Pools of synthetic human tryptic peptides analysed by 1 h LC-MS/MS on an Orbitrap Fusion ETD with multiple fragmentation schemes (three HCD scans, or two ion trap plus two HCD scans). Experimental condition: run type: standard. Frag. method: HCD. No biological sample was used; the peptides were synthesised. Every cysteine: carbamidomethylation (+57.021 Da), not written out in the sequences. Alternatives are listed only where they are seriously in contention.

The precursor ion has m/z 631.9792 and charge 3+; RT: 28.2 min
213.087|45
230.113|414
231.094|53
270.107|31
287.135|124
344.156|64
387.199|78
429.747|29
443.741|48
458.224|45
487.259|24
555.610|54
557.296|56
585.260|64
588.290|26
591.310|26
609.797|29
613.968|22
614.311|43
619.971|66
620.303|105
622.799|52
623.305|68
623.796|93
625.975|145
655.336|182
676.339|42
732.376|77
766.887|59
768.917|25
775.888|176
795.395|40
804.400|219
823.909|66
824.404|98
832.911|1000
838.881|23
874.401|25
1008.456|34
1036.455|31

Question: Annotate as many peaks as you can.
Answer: 230.113 is y2 | 287.135 is y3 | 344.156 is y4 | 585.260 is y7 | 1008.456 is y11 | 609.797 is y13²⁺ | 676.339 is b6 | 387.199 is b7²⁺ | 443.741 is b8²⁺ | 487.259 is b9²⁺ | 591.310 is b11²⁺ | 655.336 is b12²⁺ | 732.376 is b14²⁺ | 775.888 is b15²⁺ | 804.400 is b16²⁺ | 832.911 is b17²⁺ | 213.087 is y2-NH3 | 270.107 is y3-NH3 | 766.887 is b15-H2O²⁺ | 795.395 is b16-H2O²⁺ | 823.909 is b17-H2O²⁺ | 824.404 is b17-NH3²⁺ | 625.975 is parent-H2O³⁺

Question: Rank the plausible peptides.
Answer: EGRLGYPLSAHQPGSGGPN
Certainty: 99%
Alternatives: nothing close

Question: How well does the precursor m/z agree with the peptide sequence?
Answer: Using the theoretical m/z of 631.9783, one obtains an error of +1.5 ppm.

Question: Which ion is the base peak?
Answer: The peak at m/z 832.911 comes from b17²⁺, that is, the first 17 residues (EGRLGYPLSAHQPGSGG), charge 2+.